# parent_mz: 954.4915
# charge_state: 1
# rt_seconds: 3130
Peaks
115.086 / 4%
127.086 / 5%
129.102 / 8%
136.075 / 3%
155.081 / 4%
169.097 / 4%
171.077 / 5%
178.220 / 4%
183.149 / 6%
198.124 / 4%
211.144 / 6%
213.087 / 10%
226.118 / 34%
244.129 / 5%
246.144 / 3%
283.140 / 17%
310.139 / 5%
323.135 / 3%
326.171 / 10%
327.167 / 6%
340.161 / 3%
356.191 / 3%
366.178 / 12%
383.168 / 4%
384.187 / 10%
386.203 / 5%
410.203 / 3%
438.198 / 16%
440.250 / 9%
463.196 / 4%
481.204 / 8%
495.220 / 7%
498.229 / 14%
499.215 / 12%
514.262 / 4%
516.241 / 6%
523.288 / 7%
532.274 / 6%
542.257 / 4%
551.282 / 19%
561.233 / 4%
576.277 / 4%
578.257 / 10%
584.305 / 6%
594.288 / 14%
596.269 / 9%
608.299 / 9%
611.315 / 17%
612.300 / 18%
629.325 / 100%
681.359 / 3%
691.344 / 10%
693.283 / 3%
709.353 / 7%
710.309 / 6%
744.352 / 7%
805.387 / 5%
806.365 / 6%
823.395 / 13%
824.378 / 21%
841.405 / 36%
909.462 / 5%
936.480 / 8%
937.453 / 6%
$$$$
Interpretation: IPDPQGTNL
Conf.: almost certain, 99%
Next best: none
Modifications: none | Formula: C41H67N11O15 | Precursor error: +2.5 ppm | Backbone bonds with an ion: 8 of 8 | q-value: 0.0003 | Organism: Homo sapiens | Order taken from the database: none
What each peak is: 183.149 -> a2, 198.124 -> int(PQ-CO), 211.144 -> b2, 213.087 -> int(PD), 226.118 -> int(PQ), 246.144 -> y2, 283.140 -> int(PQG), 310.139 -> int(PDP), 326.171 -> b3, 384.187 -> int(PQGT), 386.203 -> y4-H2O, 438.198 -> int(PDPQ), 495.220 -> int(PDPQG), 498.229 -> int(PQGTN), 514.262 -> y5-H2O, 523.288 -> a5, 532.274 -> y5, 551.282 -> b5, 596.269 -> int(PDPQGT), 608.299 -> b6, 611.315 -> y6-H2O, 612.300 -> y6-NH3, 629.325 -> y6, 681.359 -> a7, 691.344 -> b7-H2O, 709.353 -> b7, 744.352 -> y7, 805.387 -> b8-H2O, 806.365 -> b8-NH3, 823.395 -> b8, 824.378 -> y8-NH3, 841.405 -> y8, 936.480 -> precursor-H2O, 937.453 -> precursor-NH3

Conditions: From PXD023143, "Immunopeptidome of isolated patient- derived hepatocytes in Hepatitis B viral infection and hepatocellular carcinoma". Source species: Homo sapiens. Sample details: extract: HLA-I bound peptides (immunoprecipitation). Measurement was carried out with no protease digestion. Instrument: Orbitrap Fusion Lumos (fragmentation by HCD).